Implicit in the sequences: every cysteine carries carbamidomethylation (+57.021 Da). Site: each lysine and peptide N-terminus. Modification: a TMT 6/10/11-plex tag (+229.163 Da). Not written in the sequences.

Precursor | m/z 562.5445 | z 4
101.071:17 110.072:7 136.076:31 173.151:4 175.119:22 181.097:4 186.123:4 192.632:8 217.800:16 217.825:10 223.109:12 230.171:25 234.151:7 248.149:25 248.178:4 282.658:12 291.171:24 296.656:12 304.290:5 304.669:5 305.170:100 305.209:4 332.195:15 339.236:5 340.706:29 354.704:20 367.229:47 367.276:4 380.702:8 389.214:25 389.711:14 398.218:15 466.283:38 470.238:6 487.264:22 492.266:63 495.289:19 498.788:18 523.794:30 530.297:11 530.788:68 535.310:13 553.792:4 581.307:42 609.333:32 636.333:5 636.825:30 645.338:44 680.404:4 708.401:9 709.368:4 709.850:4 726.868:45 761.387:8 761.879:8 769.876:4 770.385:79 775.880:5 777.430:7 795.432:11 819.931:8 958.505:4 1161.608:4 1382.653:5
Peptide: HQNVSYQDDSKPSQR
Confidence in the match: 99%
Also possible: none
Modifications: only the fixed ones
Formula: C89[13C]8H153N27[15N]2O32
Matched intensity: 68%
Precursor neutral mass: 2246.149 Da
Residues whose order the peaks leave open: S10-K11, P12-Q14
Fragment matches:
m/z 101.071: Imm-Q
m/z 110.072: Imm-H
m/z 136.076: Imm-Y
m/z 175.119: y1
m/z 230.171: tag ion
m/z 248.149: b2(2+)
m/z 296.656: b3-NH3(2+)
m/z 305.170: b3(2+)
m/z 339.236: a1
m/z 354.704: b4(2+)
m/z 367.229: b1
m/z 389.214: b5-H2O(2+)
m/z 389.711: b5-NH3(2+)
m/z 398.218: b5(2+)
m/z 466.283: y6(2+)
m/z 470.238: y4-NH3
m/z 487.264: y4
m/z 495.289: b2
m/z 523.794: y7(2+)
m/z 581.307: y8(2+)
m/z 609.333: b3
m/z 636.333: y9-H2O(2+)
m/z 636.825: y9-NH3(2+)
m/z 645.338: y9(2+)
m/z 680.404: a4
m/z 708.401: b4
m/z 726.868: y10(2+)
m/z 761.387: y11-H2O(2+)
m/z 761.879: y11-NH3(2+)
m/z 770.385: y11(2+)
m/z 777.430: b5-H2O
m/z 795.432: b5
m/z 958.505: b6
m/z 1161.608: y8

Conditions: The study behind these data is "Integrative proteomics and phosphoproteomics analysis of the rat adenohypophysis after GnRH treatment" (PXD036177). organism=Rattus norvegicus. The sample: material: adenohypophysis; multiplexed conditions: negative control and GnRH (gonadorelin) treated. The proteins had been digested by trypsin. Instrument = Q Exactive HF; fragmentation = HCD.